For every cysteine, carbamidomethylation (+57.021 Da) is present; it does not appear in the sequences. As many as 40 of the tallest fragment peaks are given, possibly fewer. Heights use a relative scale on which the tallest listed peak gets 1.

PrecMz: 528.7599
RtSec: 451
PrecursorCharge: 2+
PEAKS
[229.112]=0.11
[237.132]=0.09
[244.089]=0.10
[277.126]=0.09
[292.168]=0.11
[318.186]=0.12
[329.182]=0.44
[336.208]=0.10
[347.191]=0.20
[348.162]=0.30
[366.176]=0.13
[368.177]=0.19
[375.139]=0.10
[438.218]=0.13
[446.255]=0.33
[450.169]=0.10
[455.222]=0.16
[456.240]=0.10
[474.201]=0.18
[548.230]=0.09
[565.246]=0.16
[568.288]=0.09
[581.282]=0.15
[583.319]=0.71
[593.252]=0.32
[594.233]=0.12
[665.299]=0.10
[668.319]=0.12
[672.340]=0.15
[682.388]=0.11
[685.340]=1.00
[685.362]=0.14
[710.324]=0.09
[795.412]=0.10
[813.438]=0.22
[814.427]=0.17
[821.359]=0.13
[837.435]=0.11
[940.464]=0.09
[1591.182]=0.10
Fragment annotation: 347.191 -> y3 +EAK, 446.255 -> y4 +V, 583.319 -> y5 +H, 292.168 -> y5(2+), 682.388 -> y6 +V, 813.438 -> y7 +M, 244.089 -> b2 +EN, 375.139 -> b3 +M, 474.201 -> b4 +V, 710.324 -> b6 +HV, 329.182 -> y3-H2O, 795.412 -> y7-H2O, 593.252 -> b5-H2O, 594.233 -> b5-NH3, 821.359 -> b7-H2O, 237.132 -> internal VH, 366.176 -> internal HVE, 368.177 -> internal MVH
Proposed peptide: ENMVHVEAK (confidence 99%)
Calculated monoisotopic mass: 1055.5070 Da
Cleavages seen: 5 of 8

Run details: The protein sample was treated with trypsin for digestion. Data were collected on timsTOF Pro.